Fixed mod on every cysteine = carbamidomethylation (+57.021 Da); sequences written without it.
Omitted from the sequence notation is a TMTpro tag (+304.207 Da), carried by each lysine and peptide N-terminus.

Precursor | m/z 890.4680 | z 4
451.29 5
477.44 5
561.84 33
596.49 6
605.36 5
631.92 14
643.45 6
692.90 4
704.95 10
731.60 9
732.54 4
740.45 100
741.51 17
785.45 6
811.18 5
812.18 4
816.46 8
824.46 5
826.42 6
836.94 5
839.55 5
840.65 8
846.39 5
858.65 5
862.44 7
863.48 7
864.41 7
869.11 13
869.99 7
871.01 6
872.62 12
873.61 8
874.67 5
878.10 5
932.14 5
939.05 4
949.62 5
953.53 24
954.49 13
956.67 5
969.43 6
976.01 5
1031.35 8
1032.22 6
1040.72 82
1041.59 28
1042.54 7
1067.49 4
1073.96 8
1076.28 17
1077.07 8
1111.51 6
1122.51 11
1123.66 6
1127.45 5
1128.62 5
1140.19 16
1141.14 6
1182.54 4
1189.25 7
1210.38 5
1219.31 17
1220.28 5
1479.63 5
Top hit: QGSTSGSNVSAQAPAQSSSINLAASPAAAQLLNR (strong)
Mods: only the fixed ones | Matched intensity: 53% | Taxon: Homo sapiens | Precursor neutral mass: 3557.843 Da
Peak assignments: 561.84 b9^2 | 643.45 y5 | 704.95 b12^2 | 740.45 b13^2 | 785.45 y7 | 932.14 b17^2 | 953.53 y9 | 954.49 y9 M+1 | 956.67 y19^2 | 1040.72 y21^2 or y10 | 1076.28 y22^2 | 1111.51 y11 | 1122.51 b9 | 1140.19 y23^2 | 1182.54 y12 | 1189.25 b22^2 | 1219.31 y25^2 | 1479.63 b13

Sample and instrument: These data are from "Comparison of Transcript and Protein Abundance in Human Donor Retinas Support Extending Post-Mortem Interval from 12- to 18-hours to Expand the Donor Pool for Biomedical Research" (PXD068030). Material from Homo sapiens was analysed. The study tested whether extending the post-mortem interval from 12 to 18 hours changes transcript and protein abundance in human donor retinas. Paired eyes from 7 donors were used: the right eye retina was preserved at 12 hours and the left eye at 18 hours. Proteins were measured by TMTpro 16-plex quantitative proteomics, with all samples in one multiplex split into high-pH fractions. Sample conditions: material: retina (macular punch inferior to fovea); mixed in multiplex: post-mortem interval 12 h and 18 h, 7 donors; fraction: high pH fraction 25% acetonitrile. Proteins were digested with trypsin. MS/MS on Orbitrap Eclipse, fragmentation by CID. Fragment masses are of low resolution, good to about 0.5 m/z.